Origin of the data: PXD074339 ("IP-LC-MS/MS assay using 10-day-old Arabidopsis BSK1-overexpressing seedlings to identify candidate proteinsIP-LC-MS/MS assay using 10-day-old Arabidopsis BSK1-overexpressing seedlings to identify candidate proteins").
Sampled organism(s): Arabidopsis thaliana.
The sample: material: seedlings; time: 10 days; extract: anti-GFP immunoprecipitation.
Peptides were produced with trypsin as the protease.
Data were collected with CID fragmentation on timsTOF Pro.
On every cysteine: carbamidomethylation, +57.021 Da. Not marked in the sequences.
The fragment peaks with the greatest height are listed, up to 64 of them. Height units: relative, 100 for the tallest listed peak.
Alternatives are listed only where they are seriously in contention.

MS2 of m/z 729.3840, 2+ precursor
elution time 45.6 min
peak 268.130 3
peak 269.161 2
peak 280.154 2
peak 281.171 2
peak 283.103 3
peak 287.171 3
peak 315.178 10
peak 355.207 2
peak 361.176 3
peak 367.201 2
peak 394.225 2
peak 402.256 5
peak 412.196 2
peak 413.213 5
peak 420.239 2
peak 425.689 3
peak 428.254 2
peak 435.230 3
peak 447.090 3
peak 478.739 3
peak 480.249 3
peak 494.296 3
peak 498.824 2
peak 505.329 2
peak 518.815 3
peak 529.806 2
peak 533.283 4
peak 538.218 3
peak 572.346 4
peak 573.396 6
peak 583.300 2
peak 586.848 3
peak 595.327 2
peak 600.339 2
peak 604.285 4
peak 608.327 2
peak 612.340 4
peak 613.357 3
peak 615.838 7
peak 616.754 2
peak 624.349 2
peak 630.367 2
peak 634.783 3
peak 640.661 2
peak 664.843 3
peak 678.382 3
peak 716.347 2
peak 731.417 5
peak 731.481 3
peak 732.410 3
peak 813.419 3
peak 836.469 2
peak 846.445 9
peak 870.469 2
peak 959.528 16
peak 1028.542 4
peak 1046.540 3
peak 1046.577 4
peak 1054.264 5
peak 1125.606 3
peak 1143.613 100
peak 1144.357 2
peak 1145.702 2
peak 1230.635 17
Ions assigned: 402.256 = y3, 630.367 = y5, 731.417 = y6, 846.445 = y7, 959.528 = y8, 1046.540 = y9, 1143.613 = y10, 1230.635 = y11, 615.838 = y11++, 612.340 = b7, 1028.542 = y9-H2O, 1125.606 = y10-H2O
Peptide call: GGLSPSLDTLDNIR
Conf.: 0.99
Not ruled out: none found
Mass error: +0.9 ppm
Share of listed intensity explained: 53%
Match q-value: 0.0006